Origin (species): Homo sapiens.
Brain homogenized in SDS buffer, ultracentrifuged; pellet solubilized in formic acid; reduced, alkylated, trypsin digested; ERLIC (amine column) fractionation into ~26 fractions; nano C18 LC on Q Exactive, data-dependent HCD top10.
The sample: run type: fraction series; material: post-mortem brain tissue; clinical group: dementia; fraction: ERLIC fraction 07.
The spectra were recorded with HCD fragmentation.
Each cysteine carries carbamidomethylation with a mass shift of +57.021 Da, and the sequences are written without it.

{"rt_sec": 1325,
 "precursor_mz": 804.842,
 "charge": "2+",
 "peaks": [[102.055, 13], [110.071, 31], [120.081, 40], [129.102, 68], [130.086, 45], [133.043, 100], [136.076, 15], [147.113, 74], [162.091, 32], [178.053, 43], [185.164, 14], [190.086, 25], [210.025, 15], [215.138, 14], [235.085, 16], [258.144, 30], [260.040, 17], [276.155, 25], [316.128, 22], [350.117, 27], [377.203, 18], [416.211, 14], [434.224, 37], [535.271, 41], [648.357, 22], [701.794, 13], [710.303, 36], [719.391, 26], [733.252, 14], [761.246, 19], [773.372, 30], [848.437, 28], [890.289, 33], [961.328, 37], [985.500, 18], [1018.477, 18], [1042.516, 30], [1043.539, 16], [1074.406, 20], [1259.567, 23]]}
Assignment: [+42.0106]-FCGCGHEALTGTEK (0.99)
Modifications: acetylation on the N-terminus | Chemical formula: C66H101N19O24S2 | Calculated mass: 1607.6708 Da | Bonds covered: 12 of 13 | From protein: Myelin proteolipid protein (PLP1, P60201) | Location: 32-45 | Taxon: Homo sapiens | Order not shown by the fragments: G3-C4
Interpreted peaks: 147.113 is y1, 276.155 is y2, 377.203 is y3, 434.224 is y4, 535.271 is y5, 648.357 is y6, 719.391 is y7, 848.437 is y8, 985.500 is y9, 1042.516 is y10, 1259.567 is y12, 710.303 is y13 2+, 190.086 is b1, 350.117 is b2, 761.246 is b6, 890.289 is b7, 961.328 is b8, 1074.406 is b9, 129.102 is y1-H2O, 130.086 is y1-NH3, 258.144 is y2-H2O, 416.211 is y4-H2O, 701.794 is y13-NH3 2+, 162.091 is a1, 733.252 is a6, 215.138 is int LT, 102.055 is imm(E), 110.071 is imm(H), 120.081 is imm(F), 133.043 is imm(C(cam))